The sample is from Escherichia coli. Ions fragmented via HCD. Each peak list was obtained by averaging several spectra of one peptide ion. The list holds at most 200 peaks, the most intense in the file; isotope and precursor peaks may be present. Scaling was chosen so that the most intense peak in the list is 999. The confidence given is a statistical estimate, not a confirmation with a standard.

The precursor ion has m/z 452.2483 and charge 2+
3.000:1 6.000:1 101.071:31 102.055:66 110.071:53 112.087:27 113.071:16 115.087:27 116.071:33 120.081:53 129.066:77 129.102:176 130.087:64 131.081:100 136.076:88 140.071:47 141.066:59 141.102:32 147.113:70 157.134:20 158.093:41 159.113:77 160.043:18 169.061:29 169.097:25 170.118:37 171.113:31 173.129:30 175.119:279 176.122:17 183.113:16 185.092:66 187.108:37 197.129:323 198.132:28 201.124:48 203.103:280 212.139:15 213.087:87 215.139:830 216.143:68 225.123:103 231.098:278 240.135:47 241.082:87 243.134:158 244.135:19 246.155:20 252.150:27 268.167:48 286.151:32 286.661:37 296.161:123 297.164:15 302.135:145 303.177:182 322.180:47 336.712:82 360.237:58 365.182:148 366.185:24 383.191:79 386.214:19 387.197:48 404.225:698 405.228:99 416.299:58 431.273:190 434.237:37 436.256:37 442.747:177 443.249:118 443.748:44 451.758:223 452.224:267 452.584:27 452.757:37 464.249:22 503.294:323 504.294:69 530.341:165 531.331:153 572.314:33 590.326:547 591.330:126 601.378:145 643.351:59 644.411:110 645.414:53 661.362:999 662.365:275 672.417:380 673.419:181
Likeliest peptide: EIASVTGAR - confident, 99%
Theoretical neutral mass: 902.4821 Da
Identified fragments:
y_7	661.362
a_2	215.139
y_4	404.225
y_6	590.326
y_5	503.294
y_1	175.119
y_7 iso1	662.365
y_3	303.177
b_2	243.134
y_6 iso1	591.330
b_3-H2O	296.161
b_2-H2O	225.123
y_4 iso1	405.228
b_4-H2O	383.191
internal GA	129.066
internal SV-CO	159.113
y_5 iso1	504.294
a_2 iso1	216.143
a_1	102.055
y_7-H2O	643.351
y_4-NH3	387.197
internal VT	201.124
y_7-H2O 2+	322.180
y_1-NH3	158.093
internal SV	187.108
y_6-H2O 2+	286.661
y_6-H2O	572.314
y_3-NH3	286.151
internal GA-CO	101.071
internal VT-CO	173.129
R-NH3 immonium	112.087
y_5 2+	252.150
internal SV-H2O	169.097
y_2	246.155
b_2 iso1	244.135
y_4-H2O	386.214
y_1 iso1	176.122
internal VT-H2O	183.113
b_3-H2O iso1	297.164